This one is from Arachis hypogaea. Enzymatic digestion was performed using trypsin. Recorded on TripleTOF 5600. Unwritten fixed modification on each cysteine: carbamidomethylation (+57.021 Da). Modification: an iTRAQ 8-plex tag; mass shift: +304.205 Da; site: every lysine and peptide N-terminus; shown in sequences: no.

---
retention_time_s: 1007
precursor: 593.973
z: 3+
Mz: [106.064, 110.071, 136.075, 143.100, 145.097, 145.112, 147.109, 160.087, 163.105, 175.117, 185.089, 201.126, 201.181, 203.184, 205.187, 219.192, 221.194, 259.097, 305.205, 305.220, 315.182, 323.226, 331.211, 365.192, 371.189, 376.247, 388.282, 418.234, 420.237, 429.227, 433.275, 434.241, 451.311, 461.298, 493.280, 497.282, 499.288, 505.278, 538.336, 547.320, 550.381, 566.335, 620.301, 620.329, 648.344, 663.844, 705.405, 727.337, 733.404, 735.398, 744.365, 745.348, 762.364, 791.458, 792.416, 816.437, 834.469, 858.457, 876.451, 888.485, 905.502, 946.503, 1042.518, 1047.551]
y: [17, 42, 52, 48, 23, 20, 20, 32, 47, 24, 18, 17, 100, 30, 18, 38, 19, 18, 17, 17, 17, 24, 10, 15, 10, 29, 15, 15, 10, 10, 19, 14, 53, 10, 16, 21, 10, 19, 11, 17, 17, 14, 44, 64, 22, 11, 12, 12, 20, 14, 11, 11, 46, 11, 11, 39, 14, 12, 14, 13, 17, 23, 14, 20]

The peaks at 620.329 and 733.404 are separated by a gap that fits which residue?
gap=113.075; residue=leucine or isoleucine (L/I); residue mass=113.084

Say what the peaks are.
{"175.117": "y1", "331.211": "y3", "418.234": "y4", "648.344": "y6", "762.364": "y7", "946.503": "y9", "1047.551": "y10", "376.247": "b1", "620.329": "b3", "733.404": "b4", "834.469": "b5", "905.502": "b6", "744.365": "y7-H2O", "745.348": "y7-NH3", "429.227": "y8-H2O(2+)", "816.437": "b5-H2O"}

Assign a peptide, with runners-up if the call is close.
AEDITAINTESGVR
P(correct): 99%

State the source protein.
Rhamnogalacturonase A/B/Epimerase-like pectate lyase domain-containing protein (Ahy_A02g009877, A0A445EIB7), residues 311 to 324; number of other genes with the same peptide: 1.